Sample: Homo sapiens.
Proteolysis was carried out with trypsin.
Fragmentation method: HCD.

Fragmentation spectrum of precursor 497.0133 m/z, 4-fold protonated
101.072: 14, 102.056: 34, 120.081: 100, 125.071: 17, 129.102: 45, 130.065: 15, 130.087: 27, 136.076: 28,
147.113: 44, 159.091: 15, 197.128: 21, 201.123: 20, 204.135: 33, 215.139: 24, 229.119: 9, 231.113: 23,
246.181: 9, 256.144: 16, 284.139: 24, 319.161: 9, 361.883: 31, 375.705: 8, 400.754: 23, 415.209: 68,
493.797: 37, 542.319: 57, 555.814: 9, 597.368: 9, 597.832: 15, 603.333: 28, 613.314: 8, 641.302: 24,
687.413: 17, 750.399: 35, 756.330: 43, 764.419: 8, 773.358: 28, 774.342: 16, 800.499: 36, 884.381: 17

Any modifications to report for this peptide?
Yes. On the peptide: deamidation on N14.

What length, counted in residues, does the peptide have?
Residue count: 16.

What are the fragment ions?
y1 +K: 147.11
y2 +G: 204.14
y3 +N[Deamidated]: 319.16
y6 +LRV: 687.41
y7 +L: 800.50
y7^2+: 400.75
y8^2+ +W: 493.80
y9^2+ +P: 542.32
y9^3+: 361.88
b6: 774.34
y1-18: 129.10
y1-17: 130.09
y10-17^2+: 597.83
b3-18: 415.21
b5-18: 641.30
b6-18: 756.33
a1: 102.06
int. PW-28: 256.14
int. PW: 284.14
Imm-Q: 101.07
Imm-F: 120.08
Imm-W: 159.09

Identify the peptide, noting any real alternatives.
#1 EFRPEDQPWLLRVN[Deamidated]GK, probability 0.99